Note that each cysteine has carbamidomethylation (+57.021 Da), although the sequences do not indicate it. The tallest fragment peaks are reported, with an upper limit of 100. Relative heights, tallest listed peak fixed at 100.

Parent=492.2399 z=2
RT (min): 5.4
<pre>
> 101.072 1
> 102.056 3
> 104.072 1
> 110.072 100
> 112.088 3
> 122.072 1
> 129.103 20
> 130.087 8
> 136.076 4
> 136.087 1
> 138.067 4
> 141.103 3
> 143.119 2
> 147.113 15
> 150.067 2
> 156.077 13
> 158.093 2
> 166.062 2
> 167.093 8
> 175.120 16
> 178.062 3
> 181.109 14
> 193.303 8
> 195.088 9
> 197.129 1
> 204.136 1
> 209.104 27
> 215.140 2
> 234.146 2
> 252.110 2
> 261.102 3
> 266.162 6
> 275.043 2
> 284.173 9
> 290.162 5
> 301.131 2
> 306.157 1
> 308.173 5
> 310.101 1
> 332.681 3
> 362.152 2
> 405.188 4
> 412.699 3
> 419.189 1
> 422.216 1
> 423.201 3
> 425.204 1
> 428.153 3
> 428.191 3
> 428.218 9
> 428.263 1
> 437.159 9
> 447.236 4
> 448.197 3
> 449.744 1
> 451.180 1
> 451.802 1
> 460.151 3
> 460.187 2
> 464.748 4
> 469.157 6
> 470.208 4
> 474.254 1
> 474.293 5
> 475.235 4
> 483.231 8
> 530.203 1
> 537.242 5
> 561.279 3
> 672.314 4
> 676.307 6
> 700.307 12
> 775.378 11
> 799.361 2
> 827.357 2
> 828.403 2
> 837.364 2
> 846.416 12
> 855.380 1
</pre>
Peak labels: 147.113 y1 | 284.173 y2 | 447.236 y3 | 561.279 y4 | 676.307 y5 | 775.378 y6 | 846.416 y7 | 209.104 b2 | 308.173 b3 | 423.201 b4 | 537.242 b5 | 700.307 b6 | 837.364 b7 | 419.189 b7^2+ | 129.103 y1-H2O | 130.087 y1-NH3 | 266.162 y2-H2O | 290.162 b3-H2O | 405.188 b4-H2O | 181.109 a2 | 672.314 a6 | 483.231 precursor-H2O^2+ | 301.131 int. YH | 530.203 int. N[Deamidated]NYH | 110.072 imm(H) | 136.076 imm(Y)
Best hit: HAVN[Deamidated]NYHK
Probability correct: 0.90
Competing matches: HAVNN[Deamidated]YHK 0.10
Localization is not certain.
Elemental formula: C43H62N14O13
Calculated mass: 982.4621 Da
From protein: Apolipoprotein B-100 (APOB, P04114)
Position in protein: 447-454
Protein's organism: Homo sapiens

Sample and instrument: The sample material stems from Homo sapiens. Sample conditions: material: blood plasma. The technique used to fragment the peptides was HCD.